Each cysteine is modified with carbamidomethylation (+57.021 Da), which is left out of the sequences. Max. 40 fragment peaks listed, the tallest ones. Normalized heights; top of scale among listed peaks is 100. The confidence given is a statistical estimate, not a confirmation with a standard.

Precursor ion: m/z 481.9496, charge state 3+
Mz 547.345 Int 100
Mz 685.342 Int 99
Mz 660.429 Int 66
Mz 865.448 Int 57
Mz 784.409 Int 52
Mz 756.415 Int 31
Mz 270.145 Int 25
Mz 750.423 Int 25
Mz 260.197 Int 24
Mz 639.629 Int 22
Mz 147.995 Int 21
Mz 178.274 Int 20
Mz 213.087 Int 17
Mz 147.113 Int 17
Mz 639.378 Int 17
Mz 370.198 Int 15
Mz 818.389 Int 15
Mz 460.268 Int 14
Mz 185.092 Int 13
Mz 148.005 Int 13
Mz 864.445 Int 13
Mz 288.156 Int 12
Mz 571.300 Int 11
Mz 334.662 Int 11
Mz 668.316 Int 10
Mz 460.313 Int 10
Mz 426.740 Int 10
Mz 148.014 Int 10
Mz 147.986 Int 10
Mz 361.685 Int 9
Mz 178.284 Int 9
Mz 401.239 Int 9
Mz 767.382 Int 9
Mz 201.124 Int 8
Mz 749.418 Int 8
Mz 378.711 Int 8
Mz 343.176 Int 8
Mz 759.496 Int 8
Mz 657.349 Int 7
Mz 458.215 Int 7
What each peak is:
ion	m/z
y1 +K	147.113
y2 +L	260.197
y4 +SL	460.313
y5 +S	547.345
y6 +I	660.429
y7 +V	759.496
b3 +WRD	458.215
b4 +L	571.300
b5 +N	685.342
b5++	343.176
b6 +V	784.409
b5-NH3	668.316
b5-NH3++	334.662
b6-NH3	767.382
a5	657.349
a6	756.415
internal-IS	201.124
internal-ISS-H2O	270.145
internal-ISS	288.156
internal-ISSL	401.239
Rank 1: WRDLNVISSLLK, probability 99%
Formula: C66H110N18O18 | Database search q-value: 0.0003

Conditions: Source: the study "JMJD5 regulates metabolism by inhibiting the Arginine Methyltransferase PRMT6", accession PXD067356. Species in the dataset: Homo sapiens and Mus musculus. Protein cleavage by trypsin. MS/MS on Orbitrap Fusion Lumos, fragmentation by HCD.